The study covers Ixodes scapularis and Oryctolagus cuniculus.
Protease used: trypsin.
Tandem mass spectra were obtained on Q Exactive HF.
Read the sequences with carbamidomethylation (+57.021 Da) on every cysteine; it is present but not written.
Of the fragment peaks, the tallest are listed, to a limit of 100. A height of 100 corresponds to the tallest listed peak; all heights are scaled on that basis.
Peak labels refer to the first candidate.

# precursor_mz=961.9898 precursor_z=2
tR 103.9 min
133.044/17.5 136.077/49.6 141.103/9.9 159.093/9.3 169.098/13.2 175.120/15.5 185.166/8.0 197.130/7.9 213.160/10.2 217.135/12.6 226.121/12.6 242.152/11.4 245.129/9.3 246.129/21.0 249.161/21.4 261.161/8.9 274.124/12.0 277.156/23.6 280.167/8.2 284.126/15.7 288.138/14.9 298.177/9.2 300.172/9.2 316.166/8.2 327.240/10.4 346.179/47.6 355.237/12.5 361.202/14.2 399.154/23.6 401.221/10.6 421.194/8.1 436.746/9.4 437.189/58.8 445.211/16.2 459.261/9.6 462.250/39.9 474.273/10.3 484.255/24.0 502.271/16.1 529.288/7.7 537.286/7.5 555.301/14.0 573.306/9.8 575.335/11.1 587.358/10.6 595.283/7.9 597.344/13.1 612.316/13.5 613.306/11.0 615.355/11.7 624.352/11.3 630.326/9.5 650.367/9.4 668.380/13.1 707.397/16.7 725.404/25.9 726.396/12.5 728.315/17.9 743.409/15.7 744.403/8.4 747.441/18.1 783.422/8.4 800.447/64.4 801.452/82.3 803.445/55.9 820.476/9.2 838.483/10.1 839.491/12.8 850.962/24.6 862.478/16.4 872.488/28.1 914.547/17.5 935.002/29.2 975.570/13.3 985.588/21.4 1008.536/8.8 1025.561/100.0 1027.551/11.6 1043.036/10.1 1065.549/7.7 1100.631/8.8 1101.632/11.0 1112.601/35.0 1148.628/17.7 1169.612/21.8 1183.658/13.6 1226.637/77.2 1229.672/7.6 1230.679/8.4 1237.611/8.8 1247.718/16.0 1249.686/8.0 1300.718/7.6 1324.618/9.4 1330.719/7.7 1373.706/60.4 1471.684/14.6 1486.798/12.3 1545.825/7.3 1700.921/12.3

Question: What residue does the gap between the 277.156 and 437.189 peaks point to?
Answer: Gap 160.033: cysteine (C) with carbamidomethylation, residue mass 160.031.

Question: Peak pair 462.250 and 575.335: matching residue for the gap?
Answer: Spacing 113.085 -> leucine or isoleucine (L/I), residue mass 113.084.

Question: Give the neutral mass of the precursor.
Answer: The value is 1921.965 Da, the product of (m/z − 1.00728) and 2.

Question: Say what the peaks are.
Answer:
y1 +R	175.120
y2 +W	361.202
y3 +T	462.250
y4 +I	575.335
y6 +PQ	800.447
y8 +PQ	1025.561
y9 +S	1112.601
y10 +G	1169.612
y11 +G	1226.637
y12 +F	1373.706
y13 +I	1486.798
b2 +LY	277.156
b3 +C	437.189
y6-NH3	783.422
y8-NH3	1008.536
a2	249.161
ITW internal	401.221
CIF internal	421.194
C(cam) immonium	133.044
Y immonium	136.077
W immonium	159.093

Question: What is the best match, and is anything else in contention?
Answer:
#1 LYCIFGGSPQPQITWR, firm
Likely also present: KGSITSVQAIYVPADDLTDPAPATTFAHLDATTVLSR (4+, m/z 961.51): y7 747.441, b8 801.452, b9 872.488, y11 1183.658, y12 1330.719